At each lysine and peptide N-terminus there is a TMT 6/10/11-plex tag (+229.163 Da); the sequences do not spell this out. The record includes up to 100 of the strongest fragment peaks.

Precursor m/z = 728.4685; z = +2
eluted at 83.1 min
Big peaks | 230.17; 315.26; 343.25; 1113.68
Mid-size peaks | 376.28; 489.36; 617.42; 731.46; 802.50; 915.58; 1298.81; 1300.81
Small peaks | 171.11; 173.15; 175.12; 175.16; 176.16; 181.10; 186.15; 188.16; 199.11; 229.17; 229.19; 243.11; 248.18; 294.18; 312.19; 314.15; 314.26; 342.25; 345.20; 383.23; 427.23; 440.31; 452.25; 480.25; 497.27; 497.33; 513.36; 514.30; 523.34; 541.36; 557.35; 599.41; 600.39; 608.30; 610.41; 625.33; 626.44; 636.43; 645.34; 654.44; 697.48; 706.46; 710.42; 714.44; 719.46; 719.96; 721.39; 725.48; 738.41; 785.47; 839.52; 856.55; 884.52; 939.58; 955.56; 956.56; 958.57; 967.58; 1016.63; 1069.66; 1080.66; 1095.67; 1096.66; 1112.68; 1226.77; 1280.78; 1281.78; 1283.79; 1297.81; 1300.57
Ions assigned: 376.28 is y(1), 489.36 is y(2), 617.42 is y(3), 731.46 is y(4), 802.50 is y(5), 915.58 is y(6), 1016.63 is y(7), 1113.68 is y(8), 557.35 is y(8)^2, 343.25 is b(1), 440.31 is b(2), 541.36 is b(3), 654.44 is b(4), 725.48 is b(5), 839.52 is b(6), 967.58 is b(7), 1080.66 is b(8), 599.41 is y(3)-18, 600.39 is y(3)-17, 714.44 is y(4)-17, 785.47 is y(5)-17, 1095.67 is y(8)-18, 1096.66 is y(8)-17, 523.34 is b(3)-18, 636.43 is b(4)-18, 315.26 is a(1), 513.36 is a(3), 626.44 is a(4), 697.48 is a(5), 939.58 is a(7), 719.46 is p-18^2, 719.96 is p-17^2, 171.11 is int(PT-28), 181.10 is int(PT-18), 199.11 is int(PT), 243.11 is int(NQ), 294.18 is int(PTL-18), 312.19 is int(PTL), 314.15 is int(ANQ), 383.23 is int(PTLA), 427.23 is int(LANQ), 497.27 is int(PTLAN), 625.33 is int(PTLANQ), 230.17 is intact tag
Proposed peptide: LPTLANQLK
Estimated confidence: confident, 99%
Alternative assignments: nothing close
PTMs: only the fixed ones
Molecular formula: C61[13C]8H120N14[15N]2O17
Theoretical neutral mass: 1454.9226 Da
Mass error: -0.1 ppm
Share of listed intensity explained: 84%
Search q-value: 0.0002
From protein: SD06626p (Chro, Q8T9D1)

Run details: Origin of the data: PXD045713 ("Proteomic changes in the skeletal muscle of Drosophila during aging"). Species sampled: Drosophila melanogaster. Enzyme used for proteolysis: trypsin. Mass spectrometer: Orbitrap Fusion. Fragmentation method: HCD.